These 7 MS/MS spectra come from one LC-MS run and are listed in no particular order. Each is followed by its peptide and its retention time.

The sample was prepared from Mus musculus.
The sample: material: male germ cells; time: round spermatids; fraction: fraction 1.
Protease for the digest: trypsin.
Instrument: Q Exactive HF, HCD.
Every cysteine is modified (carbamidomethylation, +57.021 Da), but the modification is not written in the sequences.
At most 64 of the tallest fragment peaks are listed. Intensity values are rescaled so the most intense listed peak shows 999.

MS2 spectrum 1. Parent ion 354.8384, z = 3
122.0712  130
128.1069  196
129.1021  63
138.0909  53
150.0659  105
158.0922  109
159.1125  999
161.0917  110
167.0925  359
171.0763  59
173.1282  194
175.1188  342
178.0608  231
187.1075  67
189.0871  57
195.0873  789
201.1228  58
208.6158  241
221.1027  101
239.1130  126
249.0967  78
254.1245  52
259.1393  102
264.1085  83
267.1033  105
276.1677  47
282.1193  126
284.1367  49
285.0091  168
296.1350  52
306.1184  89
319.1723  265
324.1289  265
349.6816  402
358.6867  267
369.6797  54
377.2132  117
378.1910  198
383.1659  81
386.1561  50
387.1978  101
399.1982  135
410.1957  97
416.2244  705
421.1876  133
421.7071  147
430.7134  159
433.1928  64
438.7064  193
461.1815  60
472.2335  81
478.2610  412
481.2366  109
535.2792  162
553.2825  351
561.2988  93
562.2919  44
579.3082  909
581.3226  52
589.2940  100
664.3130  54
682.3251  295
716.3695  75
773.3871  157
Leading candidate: SVGHEHPGSR
How sure: firm
Assigned peaks:
y1-17	158.0922
a2	159.1125
y1	175.1188
b2	187.1075
y4^2	208.6158
int. GHE-18	306.1184
y3	319.1723
int. GHE	324.1289
y4-17	399.1982
y7^2	410.1957
y4	416.2244
y8^2	438.7064
y5	553.2825
y6-18	664.3130
y6	682.3251
Elution time: 11.3 minutes

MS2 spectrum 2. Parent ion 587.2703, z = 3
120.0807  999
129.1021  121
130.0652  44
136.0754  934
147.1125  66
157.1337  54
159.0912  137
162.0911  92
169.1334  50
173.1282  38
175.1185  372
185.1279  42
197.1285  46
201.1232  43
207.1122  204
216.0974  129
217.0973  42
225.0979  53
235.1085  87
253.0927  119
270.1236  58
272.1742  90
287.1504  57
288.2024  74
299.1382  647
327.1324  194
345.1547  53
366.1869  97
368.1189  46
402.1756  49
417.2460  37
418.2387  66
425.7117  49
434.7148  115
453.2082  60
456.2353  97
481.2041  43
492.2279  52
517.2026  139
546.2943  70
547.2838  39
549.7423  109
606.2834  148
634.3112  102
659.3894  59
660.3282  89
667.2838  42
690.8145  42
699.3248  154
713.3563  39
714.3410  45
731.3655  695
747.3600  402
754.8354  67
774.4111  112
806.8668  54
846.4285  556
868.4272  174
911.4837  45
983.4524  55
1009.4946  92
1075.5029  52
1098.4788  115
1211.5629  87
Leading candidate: FSQWLDDHPSEKDR
How sure: firm
Assigned peaks:
immonium F	120.0807
immonium W	159.0912
y1	175.1185
a2	207.1122
int. SQ	216.0974
b2-18	217.0973
int. DH-28	225.0979
b2	235.1085
int. DH	253.0927
b3-18	345.1547
y6^2	366.1869
int. DDH	368.1189
int. SQW	402.1756
y3	418.2387
y7-18^2	425.7117
y7^2	434.7148
int. LDDH	481.2041
y8^2	492.2279
y4	547.2838
y9^2	549.7423
y10^2	606.2834
y5	634.3112
y11-17^2	690.8145
y11^2	699.3248
y6-18	713.3563
y6-17	714.3410
y6	731.3655
y12-17^2	754.8354
y13^2	806.8668
y7	868.4272
y8	983.4524
y9	1098.4788
y10	1211.5629
Elution time: 35.3 minutes

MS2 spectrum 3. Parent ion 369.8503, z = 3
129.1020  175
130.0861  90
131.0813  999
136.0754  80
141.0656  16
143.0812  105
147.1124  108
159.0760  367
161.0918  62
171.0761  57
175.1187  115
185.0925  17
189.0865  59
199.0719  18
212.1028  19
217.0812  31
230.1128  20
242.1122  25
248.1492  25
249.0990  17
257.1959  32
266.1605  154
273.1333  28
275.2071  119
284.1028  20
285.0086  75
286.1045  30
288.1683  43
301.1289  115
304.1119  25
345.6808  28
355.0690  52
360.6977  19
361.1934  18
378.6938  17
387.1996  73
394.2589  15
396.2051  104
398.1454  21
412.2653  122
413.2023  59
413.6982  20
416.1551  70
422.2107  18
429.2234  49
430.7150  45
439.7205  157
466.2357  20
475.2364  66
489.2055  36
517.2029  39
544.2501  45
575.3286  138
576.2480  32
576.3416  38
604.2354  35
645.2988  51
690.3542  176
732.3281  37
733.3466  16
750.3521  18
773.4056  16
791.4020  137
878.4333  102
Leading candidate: SAASTDYHKK
How sure: firm
Assigned peaks:
y1-18	129.1020
y1-17	130.0861
a2	131.0813
immonium Y	136.0754
b2-18	141.0656
int. AA	143.0812
y1	147.1124
b2	159.0760
int. ST-28	161.0918
int. ST-18	171.0761
int. ST	189.0865
int. TD-18	199.0719
b3-18	212.1028
int. TD	217.0812
b3	230.1128
y2-18	257.1959
int. HK	266.1605
int. YH-28	273.1333
y2	275.2071
int. STD-18	286.1045
y4^2	288.1683
int. YH	301.1289
int. STD	304.1119
y5^2	345.6808
y6-18^2	387.1996
y6^2	396.2051
y3	412.2653
int. DYH	416.1551
int. YHK	429.2234
y7-18^2	430.7150
y7^2	439.7205
y8-18^2	466.2357
y8^2	475.2364
int. TDYH	517.2029
int. DYHK	544.2501
y4	575.3286
y5	690.3542
y6	791.4020
y7	878.4333
Elution time: 11.3 minutes

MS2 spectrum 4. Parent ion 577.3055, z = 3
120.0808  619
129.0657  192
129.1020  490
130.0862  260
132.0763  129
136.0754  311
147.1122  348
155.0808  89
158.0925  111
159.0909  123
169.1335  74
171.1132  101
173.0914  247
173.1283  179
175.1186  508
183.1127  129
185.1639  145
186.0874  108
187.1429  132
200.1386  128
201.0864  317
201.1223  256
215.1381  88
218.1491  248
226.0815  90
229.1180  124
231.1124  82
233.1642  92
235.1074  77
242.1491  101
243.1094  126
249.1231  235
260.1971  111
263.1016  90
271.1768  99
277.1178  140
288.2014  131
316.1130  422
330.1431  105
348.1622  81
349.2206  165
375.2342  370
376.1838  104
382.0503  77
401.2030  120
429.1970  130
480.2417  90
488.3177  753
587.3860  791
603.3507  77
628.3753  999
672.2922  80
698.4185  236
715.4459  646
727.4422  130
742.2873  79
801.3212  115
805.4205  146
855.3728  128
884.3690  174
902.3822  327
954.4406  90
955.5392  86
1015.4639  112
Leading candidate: GAGQDKDETLQVLSLR
How sure: firm
Assigned peaks:
b2	129.0657
a3	158.0925
y1	175.1186
b3	186.0874
y2-17	271.1768
y2	288.2014
y6-18^2	349.2206
y3	375.2342
y4	488.3177
y5	587.3860
b7	672.2922
y6-17	698.4185
y6	715.4459
b9-18	884.3690
b9	902.3822
b10	1015.4639
Elution time: 54.8 minutes

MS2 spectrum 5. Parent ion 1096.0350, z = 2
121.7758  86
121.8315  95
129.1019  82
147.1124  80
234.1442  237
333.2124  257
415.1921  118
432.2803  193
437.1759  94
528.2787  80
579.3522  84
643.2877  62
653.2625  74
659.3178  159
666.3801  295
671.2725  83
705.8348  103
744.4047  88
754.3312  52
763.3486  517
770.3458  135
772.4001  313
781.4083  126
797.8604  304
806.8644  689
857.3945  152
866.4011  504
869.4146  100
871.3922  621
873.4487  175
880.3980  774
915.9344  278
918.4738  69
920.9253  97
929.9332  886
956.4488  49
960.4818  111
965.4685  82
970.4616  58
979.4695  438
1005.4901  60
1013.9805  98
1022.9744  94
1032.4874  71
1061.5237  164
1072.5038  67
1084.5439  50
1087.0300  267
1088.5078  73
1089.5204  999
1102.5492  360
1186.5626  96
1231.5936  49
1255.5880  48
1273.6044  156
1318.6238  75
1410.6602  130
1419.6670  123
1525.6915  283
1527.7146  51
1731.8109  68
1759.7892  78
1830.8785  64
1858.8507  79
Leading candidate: REEIMITSEPSHDSFVVSK
How sure: firm
Assigned peaks:
y1-18	129.1019
y1	147.1124
y2	234.1442
y3	333.2124
b3	415.1921
y4	432.2803
int. PSHD	437.1759
b4	528.2787
y5	579.3522
b5	659.3178
y6	666.3801
int. PSHDSF	671.2725
b12^2	705.8348
a6	744.4047
b13^2	763.3486
b6	772.4001
y7	781.4083
b14-18^2	797.8604
b14^2	806.8644
b15-18^2	871.3922
b7	873.4487
b15^2	880.3980
y8	918.4738
b16-18^2	920.9253
b16^2	929.9332
b8	960.4818
b17-18^2	970.4616
b17^2	979.4695
y9	1005.4901
b18-18^2	1013.9805
b18^2	1022.9744
a9	1061.5237
b9-17	1072.5038
y10-18	1084.5439
precursor-18^2	1087.0300
b9	1089.5204
y10	1102.5492
y11	1231.5936
b11-18	1255.5880
b11	1273.6044
y12	1318.6238
b12	1410.6602
y13	1419.6670
b13	1525.6915
b15	1759.7892
b16	1858.8507
Elution time: 47.3 minutes

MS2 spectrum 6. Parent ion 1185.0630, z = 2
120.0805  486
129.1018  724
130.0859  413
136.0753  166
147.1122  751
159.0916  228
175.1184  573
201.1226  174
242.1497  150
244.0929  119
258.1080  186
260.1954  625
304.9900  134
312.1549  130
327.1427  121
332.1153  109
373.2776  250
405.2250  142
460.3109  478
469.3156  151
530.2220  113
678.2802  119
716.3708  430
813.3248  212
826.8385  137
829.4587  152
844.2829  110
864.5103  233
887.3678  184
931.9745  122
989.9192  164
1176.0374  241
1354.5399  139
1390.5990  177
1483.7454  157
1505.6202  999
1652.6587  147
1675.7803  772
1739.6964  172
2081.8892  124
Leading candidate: SGQEQIEDRDTMDFSGLSLIK
How sure: firm
Assigned peaks:
immonium F	120.0805
y1-18	129.1018
y1-17	130.0859
y1	147.1122
int. LS	201.1226
int. QI	242.1497
int. QE	258.1080
y2	260.1954
y3	373.2776
y4	460.3109
b5	530.2220
b14^2	826.8385
y8	864.5103
b8	887.3678
b18-18^2	989.9192
precursor-18^2	1176.0374
b12	1390.5990
b13	1505.6202
b14	1652.6587
b15	1739.6964
Elution time: 73.9 minutes

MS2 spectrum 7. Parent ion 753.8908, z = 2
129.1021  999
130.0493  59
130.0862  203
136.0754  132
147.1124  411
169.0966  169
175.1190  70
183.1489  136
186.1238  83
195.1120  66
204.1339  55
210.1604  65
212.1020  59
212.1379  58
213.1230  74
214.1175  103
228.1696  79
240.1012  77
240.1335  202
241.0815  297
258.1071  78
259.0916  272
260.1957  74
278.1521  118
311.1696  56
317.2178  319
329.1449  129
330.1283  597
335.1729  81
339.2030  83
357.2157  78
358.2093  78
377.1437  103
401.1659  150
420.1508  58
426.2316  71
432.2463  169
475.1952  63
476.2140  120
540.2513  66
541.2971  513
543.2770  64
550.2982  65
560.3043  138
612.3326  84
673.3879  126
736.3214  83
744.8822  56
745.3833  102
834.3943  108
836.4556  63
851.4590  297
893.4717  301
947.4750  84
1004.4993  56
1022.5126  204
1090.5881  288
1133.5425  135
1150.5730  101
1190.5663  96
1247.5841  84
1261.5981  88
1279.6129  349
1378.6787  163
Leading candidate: KVEQEGYLQDGIK
How sure: firm
Assigned peaks:
y1-18	129.1021
y1-17	130.0862
immonium Y	136.0754
y1	147.1124
b2-18	210.1604
b2	228.1696
int. EQ	258.1071
y2	260.1957
y3	317.2178
b3-18	339.2030
b3	357.2157
y4	432.2463
y5-17	543.2770
y5	560.3043
y6	673.3879
precursor-18^2	744.8822
precursor-17^2	745.3833
b7	834.3943
y7	836.4556
y8	893.4717
b8	947.4750
y9-18	1004.4993
y9	1022.5126
y10-17	1133.5425
y10	1150.5730
b10	1190.5663
b11	1247.5841
y11-18	1261.5981
y11	1279.6129
y12	1378.6787
Elution time: 32.7 minutes